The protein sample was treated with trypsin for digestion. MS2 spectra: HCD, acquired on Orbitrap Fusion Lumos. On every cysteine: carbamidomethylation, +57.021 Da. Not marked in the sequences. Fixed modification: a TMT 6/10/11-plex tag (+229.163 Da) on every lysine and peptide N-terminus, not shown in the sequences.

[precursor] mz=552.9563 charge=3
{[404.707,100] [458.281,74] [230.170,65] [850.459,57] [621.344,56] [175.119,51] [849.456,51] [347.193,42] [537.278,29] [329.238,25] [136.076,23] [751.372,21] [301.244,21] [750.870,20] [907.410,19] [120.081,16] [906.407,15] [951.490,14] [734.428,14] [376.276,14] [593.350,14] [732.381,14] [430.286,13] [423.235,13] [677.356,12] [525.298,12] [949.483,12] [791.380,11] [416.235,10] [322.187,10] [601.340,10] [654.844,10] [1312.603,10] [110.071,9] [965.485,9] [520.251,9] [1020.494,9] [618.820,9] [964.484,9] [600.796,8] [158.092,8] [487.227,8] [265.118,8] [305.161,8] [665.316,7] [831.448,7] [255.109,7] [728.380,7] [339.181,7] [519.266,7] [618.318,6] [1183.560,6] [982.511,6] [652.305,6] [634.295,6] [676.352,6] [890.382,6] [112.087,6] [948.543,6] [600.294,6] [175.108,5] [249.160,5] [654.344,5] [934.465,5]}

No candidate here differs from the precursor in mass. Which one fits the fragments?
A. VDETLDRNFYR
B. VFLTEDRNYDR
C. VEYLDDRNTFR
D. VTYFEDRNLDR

Choice C, VEYLDDRNTFR. Matches (b and y ions) = 2 for A, 2 for B, 13 for C and 4 for D.

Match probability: 99%
Explained peaks: 112.087 is Imm-R-NH3, 120.081 is Imm-F, 136.076 is Imm-Y, 158.092 is y1-NH3, 175.119 is y1, 230.170 is tag ion, 301.244 is a1, 305.161 is y2-NH3, 322.187 is y2, 329.238 is b1, 347.193 is y5(2+), 404.707 is y6(2+), 423.235 is y3, 430.286 is a2, 458.281 is b2, 487.227 is int DRNT, 519.266 is y4-H2O, 520.251 is y4-NH3, 537.278 is y4, 593.350 is a3, 600.294 is y9(2+), 621.344 is b3, 676.352 is y5-NH3, 734.428 is b4, 791.380 is y6-NH3, 831.448 is b5-H2O, 849.456 is b5, 906.407 is y7-NH3, 964.484 is b6, 965.485 is b6 iso1